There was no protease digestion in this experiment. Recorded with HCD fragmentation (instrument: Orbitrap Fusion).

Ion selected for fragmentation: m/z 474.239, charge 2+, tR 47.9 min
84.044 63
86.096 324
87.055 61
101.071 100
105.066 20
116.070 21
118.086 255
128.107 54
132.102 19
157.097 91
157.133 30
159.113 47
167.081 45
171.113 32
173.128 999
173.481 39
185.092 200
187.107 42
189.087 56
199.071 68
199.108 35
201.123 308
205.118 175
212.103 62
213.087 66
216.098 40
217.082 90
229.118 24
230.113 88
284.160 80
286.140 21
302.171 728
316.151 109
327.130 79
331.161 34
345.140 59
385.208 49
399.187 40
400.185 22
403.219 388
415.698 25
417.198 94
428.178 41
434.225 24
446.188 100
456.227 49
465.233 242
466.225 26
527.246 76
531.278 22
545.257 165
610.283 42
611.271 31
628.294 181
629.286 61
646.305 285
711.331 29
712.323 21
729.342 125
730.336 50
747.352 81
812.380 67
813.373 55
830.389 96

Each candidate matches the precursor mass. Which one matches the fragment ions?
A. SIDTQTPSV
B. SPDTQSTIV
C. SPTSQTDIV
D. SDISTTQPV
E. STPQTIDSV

A = SIDTQTPSV.

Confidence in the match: confident
Peak identities:
84.04: Q-NH3 immonium
86.10: L/I immonium
101.07: Q immonium
118.09: y(1)
157.10: int PS-CO
167.08: int PS-H2O
171.11: int TP-CO
173.13: a(2)
185.09: int PS
187.11: y(2)-H2O
189.09: int DT-CO
199.07: int DT-H2O
199.11: int TP
201.12: b(2)
205.12: y(2)
212.10: int TQ-H2O
217.08: int DT
229.12: int ID
230.11: int TQ
284.16: y(3)-H2O
286.14: int TPS
302.17: y(3)
316.15: b(3)
327.13: int DTQ-H2O
331.16: int TQT
345.14: int DTQ
385.21: y(4)-H2O
399.19: b(4)-H2O
403.22: y(4)
417.20: b(4)
446.19: int DTQT
465.23: precursor-H2O++
527.25: b(5)-H2O
531.28: y(5)
545.26: b(5)
628.29: b(6)-H2O
646.31: b(6)
729.34: y(7)-H2O
747.35: y(7)
812.38: b(8)-H2O
830.39: b(8)